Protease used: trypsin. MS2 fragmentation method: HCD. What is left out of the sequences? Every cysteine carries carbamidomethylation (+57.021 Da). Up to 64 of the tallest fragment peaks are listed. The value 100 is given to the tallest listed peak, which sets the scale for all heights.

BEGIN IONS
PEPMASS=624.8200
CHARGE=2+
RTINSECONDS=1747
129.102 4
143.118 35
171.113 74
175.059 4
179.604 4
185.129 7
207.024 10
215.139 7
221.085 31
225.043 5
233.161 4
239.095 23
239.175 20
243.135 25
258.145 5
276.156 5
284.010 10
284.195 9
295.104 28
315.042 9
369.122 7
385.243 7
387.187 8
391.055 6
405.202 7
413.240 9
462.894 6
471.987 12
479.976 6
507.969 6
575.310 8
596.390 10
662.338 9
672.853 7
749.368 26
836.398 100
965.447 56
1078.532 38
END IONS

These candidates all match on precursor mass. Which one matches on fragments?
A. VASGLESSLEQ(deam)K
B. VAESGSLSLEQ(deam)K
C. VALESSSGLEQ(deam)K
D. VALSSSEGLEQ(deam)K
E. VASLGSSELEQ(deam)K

C: VALESSSGLEQ(deam)K. Matches among the b and y ions: 5 for A, 5 for B, 11 for C, 7 for D and 5 for E.

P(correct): 99%
Ion assignments: 836.40 = y8+; 171.11 = b2+; 965.45 = y9+; 1078.53 = y10+; 143.12 = a2+; 749.37 = y7+; 243.14 = int LE; 284.20 = b3+; 413.24 = b4+; 662.34 = y6+; 387.19 = y3-H2O+; 575.31 = y5+; 215.14 = int LE-CO; 185.13 = int AL; 405.20 = y3+; 385.24 = a4+; 276.16 = y2+; 258.15 = y2-H2O+; 129.10 = y1-H2O+